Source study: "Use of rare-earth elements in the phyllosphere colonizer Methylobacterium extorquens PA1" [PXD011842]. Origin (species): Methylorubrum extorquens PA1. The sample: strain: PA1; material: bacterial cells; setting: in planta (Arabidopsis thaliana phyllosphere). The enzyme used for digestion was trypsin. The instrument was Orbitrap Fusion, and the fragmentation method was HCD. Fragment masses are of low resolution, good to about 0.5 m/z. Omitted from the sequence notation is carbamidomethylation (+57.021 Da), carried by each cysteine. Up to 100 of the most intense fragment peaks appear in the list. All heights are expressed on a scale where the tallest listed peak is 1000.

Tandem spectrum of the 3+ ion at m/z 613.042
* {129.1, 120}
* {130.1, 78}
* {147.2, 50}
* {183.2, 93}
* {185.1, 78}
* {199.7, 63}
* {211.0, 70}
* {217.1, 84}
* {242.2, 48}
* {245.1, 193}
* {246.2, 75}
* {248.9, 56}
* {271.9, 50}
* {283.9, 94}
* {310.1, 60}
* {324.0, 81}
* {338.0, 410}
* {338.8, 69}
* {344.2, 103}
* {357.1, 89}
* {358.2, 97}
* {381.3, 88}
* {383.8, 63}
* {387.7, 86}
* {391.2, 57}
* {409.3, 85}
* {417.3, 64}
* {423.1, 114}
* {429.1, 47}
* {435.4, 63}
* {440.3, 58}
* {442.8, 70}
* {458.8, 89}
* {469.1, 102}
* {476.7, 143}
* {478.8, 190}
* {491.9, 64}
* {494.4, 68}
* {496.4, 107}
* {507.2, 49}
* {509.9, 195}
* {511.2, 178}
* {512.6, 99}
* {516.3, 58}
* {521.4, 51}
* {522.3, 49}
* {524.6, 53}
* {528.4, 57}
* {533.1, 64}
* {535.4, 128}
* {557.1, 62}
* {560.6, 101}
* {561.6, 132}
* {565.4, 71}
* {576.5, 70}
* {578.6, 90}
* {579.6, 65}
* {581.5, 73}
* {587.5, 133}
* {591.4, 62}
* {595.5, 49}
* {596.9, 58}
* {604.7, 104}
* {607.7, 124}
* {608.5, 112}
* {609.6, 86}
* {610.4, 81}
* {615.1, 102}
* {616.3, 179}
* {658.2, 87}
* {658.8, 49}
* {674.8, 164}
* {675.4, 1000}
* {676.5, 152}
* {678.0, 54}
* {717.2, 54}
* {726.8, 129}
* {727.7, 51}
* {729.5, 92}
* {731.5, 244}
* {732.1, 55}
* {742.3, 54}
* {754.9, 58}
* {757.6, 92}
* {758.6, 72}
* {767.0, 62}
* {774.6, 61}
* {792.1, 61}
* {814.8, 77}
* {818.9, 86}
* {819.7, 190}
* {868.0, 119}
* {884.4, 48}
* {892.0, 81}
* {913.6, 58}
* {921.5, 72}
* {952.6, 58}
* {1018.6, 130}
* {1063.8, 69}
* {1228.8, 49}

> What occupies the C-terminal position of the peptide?
R (arginine).

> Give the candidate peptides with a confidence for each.
LPLVVSPLPFVPAGFKR [99%]

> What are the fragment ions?
a2 (183.2) | b2 (211.0) | y6(2+) (338.0) | y7(2+) (387.7) | b4 (423.1) | b9(2+) (458.8) | y9(2+) (509.9) | y5 (578.6) | b6-H2O (591.4) | y11(2+) (615.1) | y6 (675.4) | y6 iso1 (676.5) | y14(2+) (757.6) | y7 (774.6) | b8 (819.7) | y8 (921.5) | y9 (1018.6) | b10 (1063.8) | y11 (1228.8)

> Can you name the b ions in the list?
b2, b4, b8, b9 and b10.

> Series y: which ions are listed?
y5, y6, y7, y8, y9, y11 and y14.

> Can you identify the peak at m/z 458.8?
Peak at m/z 458.8, assigned b9(2+): the first 9 residues (LPLVVSPLP), charge 2+.